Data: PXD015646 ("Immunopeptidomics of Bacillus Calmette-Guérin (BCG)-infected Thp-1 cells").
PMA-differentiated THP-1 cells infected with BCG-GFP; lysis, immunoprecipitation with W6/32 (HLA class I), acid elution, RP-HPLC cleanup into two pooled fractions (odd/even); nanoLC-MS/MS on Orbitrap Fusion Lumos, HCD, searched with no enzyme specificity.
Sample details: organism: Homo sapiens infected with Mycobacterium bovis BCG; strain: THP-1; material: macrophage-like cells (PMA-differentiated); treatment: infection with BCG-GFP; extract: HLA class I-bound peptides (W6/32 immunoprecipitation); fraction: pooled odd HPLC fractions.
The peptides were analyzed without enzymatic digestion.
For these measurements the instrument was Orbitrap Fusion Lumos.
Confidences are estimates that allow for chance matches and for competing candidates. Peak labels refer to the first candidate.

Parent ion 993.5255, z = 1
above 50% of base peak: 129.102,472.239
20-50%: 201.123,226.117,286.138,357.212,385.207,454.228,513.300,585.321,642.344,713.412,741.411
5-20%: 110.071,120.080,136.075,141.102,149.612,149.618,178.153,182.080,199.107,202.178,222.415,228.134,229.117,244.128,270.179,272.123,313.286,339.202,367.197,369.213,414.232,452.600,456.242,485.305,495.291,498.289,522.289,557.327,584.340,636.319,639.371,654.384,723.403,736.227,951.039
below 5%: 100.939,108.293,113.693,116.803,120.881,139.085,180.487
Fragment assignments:
ion	m/z
y1+	182.080
y5+	522.289
b2+	229.117
b3+	357.212
b4+	472.239
b5+	585.321
b6+	642.344
b7+	741.411
b4-H2O+	454.228
b7-H2O+	723.403
a2+	201.123
a5+	557.327
a7+	713.412
GVA internal	228.134
LGV internal	270.179
DLG internal	286.138
DLGV internal	385.207
KDLG internal	414.232
imm(Y)	136.075
Peptide candidates:
1. DLKDLGVAY [secure]
PTMs: none | Molecular formula: C45H72N10O15 | Calculated mass: 992.5179 Da | Backbone bonds with an ion: 7 of 8 | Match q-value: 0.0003 | Source protein: Probable helicase senataxin (SETX, Q7Z333) | Position in protein: 420-428 | Neutral mass: 992.518 Da